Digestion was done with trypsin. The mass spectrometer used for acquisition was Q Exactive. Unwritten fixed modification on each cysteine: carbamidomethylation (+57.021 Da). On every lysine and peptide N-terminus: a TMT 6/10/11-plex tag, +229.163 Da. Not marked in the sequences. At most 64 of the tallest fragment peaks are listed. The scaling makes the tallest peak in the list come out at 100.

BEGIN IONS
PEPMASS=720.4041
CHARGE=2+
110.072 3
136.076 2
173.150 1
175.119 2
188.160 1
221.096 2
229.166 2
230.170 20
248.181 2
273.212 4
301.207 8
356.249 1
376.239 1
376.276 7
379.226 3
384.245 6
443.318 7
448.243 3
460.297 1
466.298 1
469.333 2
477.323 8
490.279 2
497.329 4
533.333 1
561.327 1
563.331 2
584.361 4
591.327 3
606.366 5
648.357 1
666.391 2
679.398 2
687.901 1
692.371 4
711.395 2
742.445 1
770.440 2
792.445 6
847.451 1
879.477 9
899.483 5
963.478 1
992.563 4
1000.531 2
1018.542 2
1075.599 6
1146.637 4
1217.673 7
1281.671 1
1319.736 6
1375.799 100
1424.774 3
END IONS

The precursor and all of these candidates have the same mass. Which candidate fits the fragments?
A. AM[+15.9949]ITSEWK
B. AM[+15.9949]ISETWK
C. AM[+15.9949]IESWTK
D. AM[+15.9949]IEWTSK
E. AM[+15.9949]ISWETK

Which one? E, AM[+15.9949]ISWETK. Matched fragment ions of the b and y series: 6 for A, 8 for B, 8 for C, 6 for D and 11 for E.

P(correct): 99%
Assignments: 230.170 (tag ion); 273.212 (a1); 301.207 (b1); 376.276 (y1); 384.245 (b2-CH4SO); 448.243 (b2); 460.297 (y2-NH3); 477.323 (y2); 497.329 (b3-CH4SO); 533.333 (a3); 561.327 (b3); 584.361 (b4-CH4SO); 606.366 (y3); 648.357 (b4); 711.395 (prec-H2O^2); 770.440 (b5-CH4SO); 792.445 (y4); 879.477 (y5); 899.483 (b6-CH4SO); 963.478 (b6); 992.563 (y6); 1000.531 (b7-CH4SO); 1075.599 (y7-CH4SO)